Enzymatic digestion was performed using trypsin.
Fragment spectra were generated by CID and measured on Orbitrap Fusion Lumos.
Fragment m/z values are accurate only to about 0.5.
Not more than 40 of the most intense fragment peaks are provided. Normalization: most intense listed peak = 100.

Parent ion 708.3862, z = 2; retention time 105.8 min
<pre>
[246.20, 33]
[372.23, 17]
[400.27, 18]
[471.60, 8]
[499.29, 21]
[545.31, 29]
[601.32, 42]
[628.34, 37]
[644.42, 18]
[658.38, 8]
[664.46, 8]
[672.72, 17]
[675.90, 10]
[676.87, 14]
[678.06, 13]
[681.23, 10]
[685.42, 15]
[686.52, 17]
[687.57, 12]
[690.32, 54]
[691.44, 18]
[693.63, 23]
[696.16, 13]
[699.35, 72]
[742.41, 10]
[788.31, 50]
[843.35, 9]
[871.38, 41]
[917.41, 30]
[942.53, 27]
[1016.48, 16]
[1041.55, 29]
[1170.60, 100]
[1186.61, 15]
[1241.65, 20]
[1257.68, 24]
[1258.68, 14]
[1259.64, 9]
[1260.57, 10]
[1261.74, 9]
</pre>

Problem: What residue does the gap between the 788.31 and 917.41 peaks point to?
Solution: The distance between the peaks is 129.10, which fits the residue mass of glutamate (E), 129.04.

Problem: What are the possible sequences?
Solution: [TMT6plex]-GLVEGGEAVEAR
Posterior probability: 99%
Could also be: none

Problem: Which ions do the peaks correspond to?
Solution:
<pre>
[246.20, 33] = y2
[372.23, 17] = a2
[400.27, 18] = b2
[471.60, 8] = unassigned
[499.29, 21] = b3
[545.31, 29] = y5
[601.32, 42] = unassigned
[628.34, 37] = b4
[644.42, 18] = unassigned
[658.38, 8] = unassigned
[664.46, 8] = unassigned
[672.72, 17] = unassigned
[675.90, 10] = unassigned
[676.87, 14] = unassigned
[678.06, 13] = unassigned
[681.23, 10] = unassigned
[685.42, 15] = b5
[686.52, 17] = unassigned
[687.57, 12] = unassigned
[690.32, 54] = unassigned
[691.44, 18] = unassigned
[693.63, 23] = unassigned
[696.16, 13] = unassigned
[699.35, 72] = prec-18(2+)
[742.41, 10] = b6
[788.31, 50] = y8
[843.35, 9] = unassigned
[871.38, 41] = b7
[917.41, 30] = y9
[942.53, 27] = b8
[1016.48, 16] = y10
[1041.55, 29] = b9
[1170.60, 100] = b10
[1186.61, 15] = unassigned
[1241.65, 20] = b11
[1257.68, 24] = unassigned
[1258.68, 14] = unassigned
[1259.64, 9] = unassigned
[1260.57, 10] = unassigned
[1261.74, 9] = unassigned
</pre>

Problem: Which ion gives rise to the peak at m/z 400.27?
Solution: The peak at m/z 400.27 is b2: the first 2 residues (GL), charge 1+.

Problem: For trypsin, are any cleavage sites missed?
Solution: No, none.